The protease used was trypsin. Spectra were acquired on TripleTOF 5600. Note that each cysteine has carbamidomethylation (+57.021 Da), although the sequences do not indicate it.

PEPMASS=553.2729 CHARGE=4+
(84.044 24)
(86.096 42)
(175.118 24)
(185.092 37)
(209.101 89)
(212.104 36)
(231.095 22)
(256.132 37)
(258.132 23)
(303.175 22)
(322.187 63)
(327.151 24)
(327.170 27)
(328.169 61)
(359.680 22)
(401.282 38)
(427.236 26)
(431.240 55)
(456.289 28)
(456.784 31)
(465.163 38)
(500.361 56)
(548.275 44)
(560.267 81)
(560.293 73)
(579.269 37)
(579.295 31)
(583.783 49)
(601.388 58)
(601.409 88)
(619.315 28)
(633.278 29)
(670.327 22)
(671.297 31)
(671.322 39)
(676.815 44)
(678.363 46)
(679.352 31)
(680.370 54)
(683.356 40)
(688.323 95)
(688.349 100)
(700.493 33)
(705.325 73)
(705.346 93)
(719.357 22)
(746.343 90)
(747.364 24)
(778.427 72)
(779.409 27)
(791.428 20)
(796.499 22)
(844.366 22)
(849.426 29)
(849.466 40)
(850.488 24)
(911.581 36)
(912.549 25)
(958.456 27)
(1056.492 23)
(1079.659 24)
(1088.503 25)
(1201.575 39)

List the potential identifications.
- AHIVFDFHQAADGIQEQQR (99%)

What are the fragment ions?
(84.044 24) [imm(E-H2O)]
(86.096 42) [imm(L/I)]
(175.118 24) [y1]
(185.092 37) [unknown]
(209.101 89) [b2]
(212.104 36) [unknown]
(231.095 22) [unknown]
(256.132 37) [unknown]
(258.132 23) [unknown]
(303.175 22) [y2]
(322.187 63) [b3]
(327.151 24) [unknown]
(327.170 27) [unknown]
(328.169 61) [unknown]
(359.680 22) [unknown]
(401.282 38) [unknown]
(427.236 26) [unknown]
(431.240 55) [y3]
(456.289 28) [unknown]
(456.784 31) [unknown]
(465.163 38) [unknown]
(500.361 56) [unknown]
(548.275 44) [b9++]
(560.267 81) [unknown]
(560.293 73) [unknown]
(579.269 37) [unknown]
(579.295 31) [unknown]
(583.783 49) [b10++]
(601.388 58) [unknown]
(601.409 88) [unknown]
(619.315 28) [b11++]
(633.278 29) [unknown]
(670.327 22) [y5-H2O]
(671.297 31) [unknown]
(671.322 39) [y5-NH3]
(676.815 44) [b12++]
(678.363 46) [unknown]
(679.352 31) [unknown]
(680.370 54) [unknown]
(683.356 40) [b6]
(688.323 95) [unknown]
(688.349 100) [y5]
(700.493 33) [unknown]
(705.325 73) [b13++]
(705.346 93) [unknown]
(719.357 22) [unknown]
(746.343 90) [unknown]
(747.364 24) [unknown]
(778.427 72) [unknown]
(779.409 27) [unknown]
(791.428 20) [unknown]
(796.499 22) [unknown]
(844.366 22) [unknown]
(849.426 29) [unknown]
(849.466 40) [unknown]
(850.488 24) [unknown]
(911.581 36) [unknown]
(912.549 25) [unknown]
(958.456 27) [unknown]
(1056.492 23) [unknown]
(1079.659 24) [unknown]
(1088.503 25) [unknown]
(1201.575 39) [unknown]